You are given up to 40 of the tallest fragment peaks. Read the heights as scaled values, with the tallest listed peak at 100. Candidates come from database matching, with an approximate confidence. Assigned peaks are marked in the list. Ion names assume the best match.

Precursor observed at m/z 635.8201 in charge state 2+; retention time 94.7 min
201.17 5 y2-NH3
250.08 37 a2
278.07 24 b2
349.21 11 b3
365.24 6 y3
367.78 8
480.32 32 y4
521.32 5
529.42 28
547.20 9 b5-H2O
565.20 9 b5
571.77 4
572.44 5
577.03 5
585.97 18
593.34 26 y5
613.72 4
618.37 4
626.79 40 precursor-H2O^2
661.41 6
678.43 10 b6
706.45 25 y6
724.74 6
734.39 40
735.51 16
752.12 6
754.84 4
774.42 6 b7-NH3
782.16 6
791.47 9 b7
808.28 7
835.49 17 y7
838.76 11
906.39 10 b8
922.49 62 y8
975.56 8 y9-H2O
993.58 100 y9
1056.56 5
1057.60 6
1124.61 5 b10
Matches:
- [+57.0215]-GYASELIDFAK	tentative, 45%

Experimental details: The biological material was derived from Staphylococcus aureus subsp. aureus str. Newman. Recorded for this sample: strain: Newman; material: cells; medium: chemically defined medium without methionine; treatment: methionine addition after methionine deprivation; dose: 10 mM methionine; time: 240 min after methionine addition; method: Orbitrap Elite, label-free. The peptides come from proteins digested with trypsin. Fragmented by CID. Fragment tolerance: 0.5 m/z.